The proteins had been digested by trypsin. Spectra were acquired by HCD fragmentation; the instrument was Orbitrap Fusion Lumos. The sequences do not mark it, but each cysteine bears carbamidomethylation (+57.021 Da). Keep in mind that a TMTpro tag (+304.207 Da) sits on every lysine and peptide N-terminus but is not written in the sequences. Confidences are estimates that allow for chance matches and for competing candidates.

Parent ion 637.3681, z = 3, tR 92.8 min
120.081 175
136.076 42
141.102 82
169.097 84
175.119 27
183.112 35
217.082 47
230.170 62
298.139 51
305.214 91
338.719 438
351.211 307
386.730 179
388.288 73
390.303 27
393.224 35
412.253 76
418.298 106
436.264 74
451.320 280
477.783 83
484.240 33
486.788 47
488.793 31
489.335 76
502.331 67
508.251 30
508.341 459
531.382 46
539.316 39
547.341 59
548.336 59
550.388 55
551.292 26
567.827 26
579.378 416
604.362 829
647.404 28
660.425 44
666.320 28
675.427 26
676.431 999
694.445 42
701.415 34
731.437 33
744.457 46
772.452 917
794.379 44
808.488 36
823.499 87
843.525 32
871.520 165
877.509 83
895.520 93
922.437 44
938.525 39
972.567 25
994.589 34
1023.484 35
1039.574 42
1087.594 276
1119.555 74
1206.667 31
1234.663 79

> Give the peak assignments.
451.320 → y1 +K
508.341 → y2 +G
579.378 → y3 +A
676.431 → y4 +P
338.719 → y4²⁺
823.499 → y5 +F
412.253 → y5²⁺
938.525 → y6 +D
1039.574 → y7 +T
418.298 → b1 +L
489.335 → b2 +A
604.362 → b3 +D
701.415 → b4 +P
772.452 → b5 +A
871.520 → b6 +V
972.567 → b7 +T
1087.594 → b8 +D
1234.663 → b9 +F
390.303 → a1
744.457 → a5
843.525 → a6
1206.667 → a9
141.102 → internal PA-CO
169.097 → internal PA
217.082 → internal TD
484.240 → internal PAVTD
120.081 → imm(F)
305.214 → tag ion

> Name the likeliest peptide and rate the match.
{"LADPAVTDFPAGK": "secure, 99%"}

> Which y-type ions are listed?
y1, y2, y3, y4, y5, y6 and y7.

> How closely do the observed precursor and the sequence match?
We calculate m/z 637.3675, so the error is +1.0 ppm.